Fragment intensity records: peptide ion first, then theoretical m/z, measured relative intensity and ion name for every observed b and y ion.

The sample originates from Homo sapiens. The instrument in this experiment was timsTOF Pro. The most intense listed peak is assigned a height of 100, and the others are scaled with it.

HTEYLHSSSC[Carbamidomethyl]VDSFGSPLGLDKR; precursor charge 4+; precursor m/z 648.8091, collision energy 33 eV
391.185 100 b6^2
399.745 83 y7^2
443.261 65 y8^2
531.220 53 b4
531.325 41 y4
588.346 71 y5
601.748 86 b10^2
644.304 85 b5
701.430 89 y6
708.796 46 b12^2
752.312 64 b13^2
781.363 68 b6
798.483 85 y7
942.537 48 y9
1089.605 29 y10

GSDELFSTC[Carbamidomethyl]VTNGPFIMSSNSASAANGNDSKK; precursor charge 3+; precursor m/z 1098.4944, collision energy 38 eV
477.267 44 y4
502.214 22 b5
575.278 36 y12^2
648.331 30 y6
649.283 22 b6
675.816 30 y14^2
719.332 54 y15^2
736.315 82 b7
762.374 39 y7
784.852 48 y16^2
833.411 24 y8
837.362 29 b8
991.480 26 y10
997.393 10 b9
1096.462 23 b10
1099.511 100 y22^2
1149.549 33 y12
1229.060 33 y24^2
1279.584 24 y25^2
1311.552 29 b12
1323.100 35 y26^2
1396.634 13 y27^2

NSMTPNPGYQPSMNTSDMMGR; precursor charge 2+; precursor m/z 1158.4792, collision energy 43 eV
333.123 84 b3
434.170 56 b4
645.266 100 b6
799.340 59 b8
911.371 10 y8
962.404 45 b9
1042.411 58 y9
1090.462 73 b10
1187.515 56 b11
1226.496 56 y11
1519.630 35 b14
1671.692 26 y15